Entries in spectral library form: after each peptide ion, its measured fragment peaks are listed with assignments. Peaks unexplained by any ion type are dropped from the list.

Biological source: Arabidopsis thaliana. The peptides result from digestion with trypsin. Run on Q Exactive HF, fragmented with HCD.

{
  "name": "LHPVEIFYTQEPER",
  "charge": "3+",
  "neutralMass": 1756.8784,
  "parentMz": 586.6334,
  "moz": [110.072, 120.081, 136.076, 169.134, 175.119, 197.128, 201.111, 223.155, 230.114, 237.125, 247.109, 251.150, 265.117, 320.657, 326.171, 384.186, 401.214, 439.255, 512.244, 530.257, 576.315, 640.307, 641.288, 658.315, 689.401, 759.363, 808.476, 836.467, 904.413, 922.427, 999.533, 1051.481, 1069.490],
  "ab": [201, 855, 1000, 172, 294, 144, 57, 128, 103, 54, 66, 631, 48, 74, 341, 87, 581, 222, 52, 401, 226, 58, 104, 459, 413, 532, 73, 348, 80, 282, 81, 86, 50],
  "assignment": ["immonium H", "immonium F", "immonium Y", "internal PV-CO", "y1", "internal PV", "y3²⁺", "a2", "internal TQ", "internal YT-CO", "internal YT-H2O", "b2", "internal YT", "y5-H2O²⁺", "internal PVE", "y3-NH3", "y3", "internal PVEI", "y4-H2O", "y4", "b5", "y5-H2O", "y5-NH3", "y5", "b6", "y6", "a7", "b7", "y7-H2O", "y7", "b8", "y8-H2O", "y8"]
}
Conf.: 0.99

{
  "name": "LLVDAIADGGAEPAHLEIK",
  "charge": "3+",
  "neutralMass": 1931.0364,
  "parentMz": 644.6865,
  "moz": [110.071, 129.102, 130.086, 147.113, 157.133, 159.076, 185.129, 187.072, 199.181, 215.103, 227.175, 260.197, 286.140, 300.156, 301.114, 326.243, 328.186, 357.177, 371.189, 389.238, 399.224, 404.239, 502.324, 512.306, 548.281, 561.305, 618.814, 639.382, 654.332, 710.876, 746.390, 803.909, 807.473, 853.435, 936.515, 1007.550, 1064.571, 1121.597, 1236.626, 1307.663],
  "ab": [27, 74, 47, 114, 76, 42, 89, 78, 1000, 134, 775, 195, 350, 277, 72, 48, 62, 45, 63, 49, 171, 59, 80, 65, 56, 87, 62, 72, 179, 87, 62, 95, 480, 103, 105, 88, 71, 184, 220, 262],
  "assignment": ["immonium H", "y1-H2O", "y1-NH3", "y1", "internal AI-CO", "internal DA-CO", "internal AI", "internal DA", "a2", "internal VD", "b2", "y2", "internal VDA", "internal DAI", "internal ADGG", "b3", "internal LVD", "internal IADG", "internal DAIA", "y3", "internal LVDA", "y7²⁺", "y4", "b5", "internal PAHLE", "y11²⁺", "y12²⁺", "y5", "y13²⁺", "y14²⁺", "y15²⁺", "y16²⁺", "y7", "y17²⁺", "y8", "y9", "y10", "y11", "y12", "y13"]
}
Conf.: 0.99